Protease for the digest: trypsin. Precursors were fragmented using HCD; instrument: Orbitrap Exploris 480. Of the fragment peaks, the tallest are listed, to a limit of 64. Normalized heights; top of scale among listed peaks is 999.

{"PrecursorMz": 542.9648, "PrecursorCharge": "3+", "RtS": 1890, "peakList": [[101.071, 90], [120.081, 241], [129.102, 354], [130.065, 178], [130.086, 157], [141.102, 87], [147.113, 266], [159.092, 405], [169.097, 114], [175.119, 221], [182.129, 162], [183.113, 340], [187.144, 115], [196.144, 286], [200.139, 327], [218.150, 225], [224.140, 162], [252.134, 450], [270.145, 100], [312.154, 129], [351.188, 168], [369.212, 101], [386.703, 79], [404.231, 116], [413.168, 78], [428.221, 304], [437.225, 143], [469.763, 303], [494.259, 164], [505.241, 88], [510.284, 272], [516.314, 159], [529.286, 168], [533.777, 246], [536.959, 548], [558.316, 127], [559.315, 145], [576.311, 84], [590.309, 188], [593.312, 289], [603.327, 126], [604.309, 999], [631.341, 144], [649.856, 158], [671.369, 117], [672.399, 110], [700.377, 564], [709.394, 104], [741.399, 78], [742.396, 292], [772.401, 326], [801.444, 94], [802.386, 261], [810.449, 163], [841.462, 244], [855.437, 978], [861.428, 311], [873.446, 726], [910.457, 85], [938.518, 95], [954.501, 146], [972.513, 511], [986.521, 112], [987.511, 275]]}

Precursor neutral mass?
1625.873 Da, obtained as 3 × (m/z − 1.00728).

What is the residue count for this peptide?
It has 13 residues.

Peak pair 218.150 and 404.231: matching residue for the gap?
Peak-to-peak difference 186.081; matches tryptophan (W), residue mass 186.079.

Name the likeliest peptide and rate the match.
QVTLQRVPDWWAK 99%

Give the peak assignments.
147.113: y1, 218.150: y2, 404.231: y3, 590.309: y4, 802.386: y6, 529.286: y8 2+, 593.312: y9 2+, 649.856: y10 2+, 700.377: y11 2+, 129.102: y1-H2O, 130.086: y1-NH3, 741.399: y12-NH3 2+, 312.154: b3-NH3, 709.394: b6-NH3, 510.284: b9-H2O 2+, 603.327: b10-H2O 2+, 101.071: a1, 200.139: a2, 536.959: p-H2O 3+, 159.092: imm. W

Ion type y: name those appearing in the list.
y1, y2, y3, y4, y6, y8, y9, y10 and y11.

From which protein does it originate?
Extracellular solute-binding protein family 5 (Amuc_1853, B2UN56), residues 318 to 330.

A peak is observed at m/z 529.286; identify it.
Ion y8 2+ is the peak at m/z 529.286: the last 8 residues (RVPDWWAK), charge 2+.

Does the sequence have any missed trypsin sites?
1 missed: after R6.